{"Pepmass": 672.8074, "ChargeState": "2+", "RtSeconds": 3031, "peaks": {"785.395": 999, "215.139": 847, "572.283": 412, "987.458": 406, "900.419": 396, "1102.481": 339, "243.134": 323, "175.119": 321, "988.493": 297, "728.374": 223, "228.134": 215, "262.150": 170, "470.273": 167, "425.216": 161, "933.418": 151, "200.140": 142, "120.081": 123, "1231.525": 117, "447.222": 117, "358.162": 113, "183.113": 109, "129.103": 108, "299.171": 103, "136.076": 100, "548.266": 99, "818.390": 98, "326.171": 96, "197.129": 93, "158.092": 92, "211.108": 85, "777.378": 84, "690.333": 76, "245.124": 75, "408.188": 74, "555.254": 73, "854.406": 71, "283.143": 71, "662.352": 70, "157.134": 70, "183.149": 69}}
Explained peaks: 175.119: y1, 262.150: y2, 425.216: y3, 572.283: y4, 728.374: y6, 785.395: y7, 900.419: y8, 987.458: y9, 1102.481: y10, 1231.525: y11, 243.134: b2, 358.162: b3, 158.092: y1-NH3, 245.124: y2-NH3, 408.188: y3-NH3, 555.254: y4-NH3, 215.139: a2, 120.081: F immonium, 136.076: Y immonium
First choice: IEDSN[Deamidated]GGVFYSR
Certainty: 0.99
PTMs: deamidation on N5; Bond coverage: 10 of 11; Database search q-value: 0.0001; Protein: Flagellar hook protein FlgE (flgE, B4EYN6); Protein positions: 85-96; Residues the ladder does not order: G7-V8

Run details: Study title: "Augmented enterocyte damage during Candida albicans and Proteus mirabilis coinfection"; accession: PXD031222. The study's record names Candida albicans and Proteus mirabilis HI4320. Conditions of this sample: strain: HI4320; medium: KBM cell culture medium; treatment: none (unconditioned medium); time: 5 h. The enzyme used for digestion was trypsin. Data were collected on Q Exactive HF.